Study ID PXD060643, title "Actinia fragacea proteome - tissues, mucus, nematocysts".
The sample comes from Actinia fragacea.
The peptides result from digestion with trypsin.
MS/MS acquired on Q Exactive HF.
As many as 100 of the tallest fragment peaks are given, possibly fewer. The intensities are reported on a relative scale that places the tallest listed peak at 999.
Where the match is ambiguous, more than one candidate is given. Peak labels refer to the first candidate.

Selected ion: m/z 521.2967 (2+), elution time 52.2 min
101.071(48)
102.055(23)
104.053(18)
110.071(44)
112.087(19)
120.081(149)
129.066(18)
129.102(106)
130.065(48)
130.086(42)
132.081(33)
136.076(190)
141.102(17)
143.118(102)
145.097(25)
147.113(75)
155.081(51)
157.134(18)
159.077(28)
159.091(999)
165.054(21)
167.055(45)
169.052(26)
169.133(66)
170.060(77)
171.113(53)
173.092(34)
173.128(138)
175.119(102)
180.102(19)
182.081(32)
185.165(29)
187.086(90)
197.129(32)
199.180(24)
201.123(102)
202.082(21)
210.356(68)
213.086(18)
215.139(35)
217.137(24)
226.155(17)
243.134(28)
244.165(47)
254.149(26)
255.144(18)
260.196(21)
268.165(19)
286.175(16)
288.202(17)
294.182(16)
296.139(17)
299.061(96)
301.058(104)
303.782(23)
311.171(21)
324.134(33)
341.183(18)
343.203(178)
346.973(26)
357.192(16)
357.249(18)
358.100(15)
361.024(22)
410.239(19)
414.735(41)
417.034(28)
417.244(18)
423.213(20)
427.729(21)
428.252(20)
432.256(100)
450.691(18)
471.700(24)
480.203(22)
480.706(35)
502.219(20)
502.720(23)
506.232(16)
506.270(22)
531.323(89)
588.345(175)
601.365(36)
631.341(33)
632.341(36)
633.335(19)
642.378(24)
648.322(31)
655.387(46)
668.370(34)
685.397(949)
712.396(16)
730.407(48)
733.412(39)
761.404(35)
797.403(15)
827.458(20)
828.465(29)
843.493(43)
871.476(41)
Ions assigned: 159.091 is imm(W); 685.397 is y7; 343.203 is y7++; 588.345 is y6; 173.128 is int TV-CO; 143.118 is a2; 175.119 is y1; 201.123 is int TV; 432.256 is y4; 531.323 is y5; 171.113 is b2; 155.081 is int PG; 871.476 is y8; 668.370 is y7-NH3; 159.077 is int GT; 254.149 is int PGV; 427.729 is y8-NH3++; 311.171 is int PGVG; 112.087 is imm(R-NH3); 357.192 is b3
Putative IDs:
1. GLWPGVGTVR | secure
PTMs: none
Elemental formula: C48H76N14O12
Calculated mass: 1040.5767 Da
Error: +2.0 ppm
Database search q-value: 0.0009
Stretches of unproven order: G1-L2, G7-V9